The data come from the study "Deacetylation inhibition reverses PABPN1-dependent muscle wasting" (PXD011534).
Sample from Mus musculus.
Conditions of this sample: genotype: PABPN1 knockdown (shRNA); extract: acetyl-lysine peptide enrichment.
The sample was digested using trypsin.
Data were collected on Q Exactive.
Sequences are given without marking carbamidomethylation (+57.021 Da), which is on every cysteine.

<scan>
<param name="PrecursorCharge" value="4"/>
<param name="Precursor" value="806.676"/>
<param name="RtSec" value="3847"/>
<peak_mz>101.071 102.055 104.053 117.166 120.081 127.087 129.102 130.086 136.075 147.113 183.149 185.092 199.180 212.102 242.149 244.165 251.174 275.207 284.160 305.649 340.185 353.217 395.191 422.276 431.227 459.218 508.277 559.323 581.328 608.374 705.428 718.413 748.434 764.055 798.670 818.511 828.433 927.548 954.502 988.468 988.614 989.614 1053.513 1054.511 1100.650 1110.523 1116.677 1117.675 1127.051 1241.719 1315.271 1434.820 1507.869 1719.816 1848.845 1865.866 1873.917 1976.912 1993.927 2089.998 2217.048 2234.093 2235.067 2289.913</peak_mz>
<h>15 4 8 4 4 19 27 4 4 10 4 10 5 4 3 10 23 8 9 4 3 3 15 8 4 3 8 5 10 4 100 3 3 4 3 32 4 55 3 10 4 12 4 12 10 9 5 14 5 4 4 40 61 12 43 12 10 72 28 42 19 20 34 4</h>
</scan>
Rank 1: QTMQVDEHARPQTTLEQLQK[Carbamyl]LPSVFKK (tentative)
Precursor neutral mass: 3222.675 Da
Fragment matches: y1 147.113 | y2 275.207 | y3 422.276 | y5 608.374 | y6 705.428 | y6²⁺ 353.217 | y7 818.511 | y8 989.614 | y9 1117.675 | b16 1865.866 | b17 1993.927 | b19 2235.067 | y1-H2O 129.102 | y1-NH3 130.086 | y9-NH3 1100.650 | b2-H2O 212.102 | b15-NH3 1719.816 | b16-NH3 1848.845 | b17-NH3 1976.912 | b17-H2O²⁺ 988.468 | b18-NH3 2089.998 | b19-H2O 2217.048 | a1 101.071 | int PS 185.092 | int QL 242.149 | int PSV 284.160 | int PSVF 431.227 | int PSVFK 559.323 | imm(E) 102.055 | imm(M) 104.053 | imm(F) 120.081